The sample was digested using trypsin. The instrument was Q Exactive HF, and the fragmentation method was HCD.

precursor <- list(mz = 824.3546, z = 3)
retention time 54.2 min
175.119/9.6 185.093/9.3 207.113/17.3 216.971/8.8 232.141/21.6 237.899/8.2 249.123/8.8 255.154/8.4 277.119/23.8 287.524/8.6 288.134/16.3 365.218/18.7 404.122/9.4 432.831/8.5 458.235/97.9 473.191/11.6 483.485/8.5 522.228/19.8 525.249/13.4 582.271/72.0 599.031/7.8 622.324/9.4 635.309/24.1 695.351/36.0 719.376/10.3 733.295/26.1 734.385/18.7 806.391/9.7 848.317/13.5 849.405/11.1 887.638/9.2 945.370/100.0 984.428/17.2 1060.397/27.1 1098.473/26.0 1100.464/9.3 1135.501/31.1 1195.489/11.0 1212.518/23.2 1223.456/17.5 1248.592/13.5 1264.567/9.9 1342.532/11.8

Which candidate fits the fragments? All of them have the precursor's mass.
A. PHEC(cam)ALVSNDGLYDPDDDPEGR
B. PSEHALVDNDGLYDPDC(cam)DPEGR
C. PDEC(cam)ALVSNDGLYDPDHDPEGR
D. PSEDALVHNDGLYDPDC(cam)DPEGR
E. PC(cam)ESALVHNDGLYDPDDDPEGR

Best fit: B
b and y ions matched in the spectrum: 3 for A, 16 for B, 3 for C, 13 for D and 3 for E.

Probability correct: 0.99
Peak assignments: {"175.119": "y_1", "185.093": "b_2", "232.141": "y_2", "458.235": "y_4", "473.191": "y_8^2", "522.228": "b_5", "635.309": "b_6", "733.295": "y_6", "734.385": "b_7", "848.317": "y_7", "849.405": "b_8", "945.370": "y_8", "1060.397": "y_9", "1135.501": "b_11", "1223.456": "y_10", "1248.592": "b_12"}